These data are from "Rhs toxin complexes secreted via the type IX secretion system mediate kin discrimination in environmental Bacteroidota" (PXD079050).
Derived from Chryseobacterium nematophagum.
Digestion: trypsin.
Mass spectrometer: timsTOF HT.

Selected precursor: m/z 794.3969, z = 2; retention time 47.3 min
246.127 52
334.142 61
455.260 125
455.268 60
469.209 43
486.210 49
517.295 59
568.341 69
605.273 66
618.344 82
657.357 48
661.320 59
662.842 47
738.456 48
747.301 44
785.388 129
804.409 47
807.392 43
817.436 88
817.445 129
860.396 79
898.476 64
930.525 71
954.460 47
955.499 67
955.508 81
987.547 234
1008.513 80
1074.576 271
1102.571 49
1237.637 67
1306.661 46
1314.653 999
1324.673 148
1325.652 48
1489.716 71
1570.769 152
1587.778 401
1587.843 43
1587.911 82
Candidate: C(cam)LPDFGC(cam)GILPNPK
Confidence: strong
PTMs: carbamidomethylation on C1 and carbamidomethylation on C7; Formula: C70H110N18O20S2; Monoisotopic mass: 1586.7585 Da; Mass error: +13.0 ppm; Cleavages seen: 7 of 13; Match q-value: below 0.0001; Taxon: Chryseobacterium nematophagum; Measured neutral mass: 1586.779 Da
Fragment matches: y4 455.260; y5 568.341; y7 738.456; y8 898.476; y9 955.499; y10 1102.571; y12 1314.653; b4 486.210; a2 246.127; p-H2O^2 785.388
Another precursor seems to contribute: TYSYSGLAQTVVDGK [z=2] - y5 517.295; y6 618.344; y8 817.436; y9 930.525; y10 987.547; y11 1074.576; y12 1237.637; y13 1324.673